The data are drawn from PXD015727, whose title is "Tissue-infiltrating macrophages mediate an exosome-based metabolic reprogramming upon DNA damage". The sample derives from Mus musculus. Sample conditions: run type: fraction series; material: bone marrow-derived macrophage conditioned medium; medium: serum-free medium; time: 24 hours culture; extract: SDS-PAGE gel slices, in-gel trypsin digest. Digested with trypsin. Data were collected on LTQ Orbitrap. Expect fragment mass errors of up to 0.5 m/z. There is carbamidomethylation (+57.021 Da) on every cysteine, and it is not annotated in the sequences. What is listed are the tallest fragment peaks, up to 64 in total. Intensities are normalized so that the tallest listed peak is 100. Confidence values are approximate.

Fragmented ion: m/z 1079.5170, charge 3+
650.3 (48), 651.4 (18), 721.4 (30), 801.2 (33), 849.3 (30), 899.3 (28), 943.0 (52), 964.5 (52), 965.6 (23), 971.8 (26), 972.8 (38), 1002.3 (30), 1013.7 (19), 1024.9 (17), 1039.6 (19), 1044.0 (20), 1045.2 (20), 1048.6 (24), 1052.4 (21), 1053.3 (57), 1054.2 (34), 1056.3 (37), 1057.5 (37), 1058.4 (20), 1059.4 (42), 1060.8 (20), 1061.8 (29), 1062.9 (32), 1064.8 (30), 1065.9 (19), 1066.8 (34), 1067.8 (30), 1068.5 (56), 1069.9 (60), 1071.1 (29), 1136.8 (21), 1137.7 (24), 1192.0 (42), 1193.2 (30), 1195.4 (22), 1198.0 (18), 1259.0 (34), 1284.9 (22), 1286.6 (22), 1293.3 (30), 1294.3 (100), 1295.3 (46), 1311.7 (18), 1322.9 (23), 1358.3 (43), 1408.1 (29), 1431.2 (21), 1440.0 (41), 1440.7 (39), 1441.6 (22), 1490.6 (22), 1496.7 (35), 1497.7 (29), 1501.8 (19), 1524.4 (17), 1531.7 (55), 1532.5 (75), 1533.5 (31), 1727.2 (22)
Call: IVEEANKAFEYNM[Oxidation]QIFSELDQAGSM[Oxidation]LAR
Match probability: 90%
Formula: C140H218N36O48S2; Precursor error: +3.9 ppm; Precursor neutral mass: 3235.529 Da; Order not fixed by the main ion series: I1-E10, N12-I15, S17-L19, S24-M25, L26-A27
Fragment ions: y6 (650.3), y7 (721.4), y8 (849.3), y9 (964.5), y13 (1440.7), y17 2+ (971.8), y18 2+ (1053.3), b16 2+ (972.8), b21 2+ (1259.0), b22 2+ (1294.3), b23 2+ (1322.9), b25 2+ (1440.0), b27 2+ (1531.7), b15 2+ or y23 3+ (899.3), y6 13C (651.4), y9 13C (965.6), y13 13C (1441.6)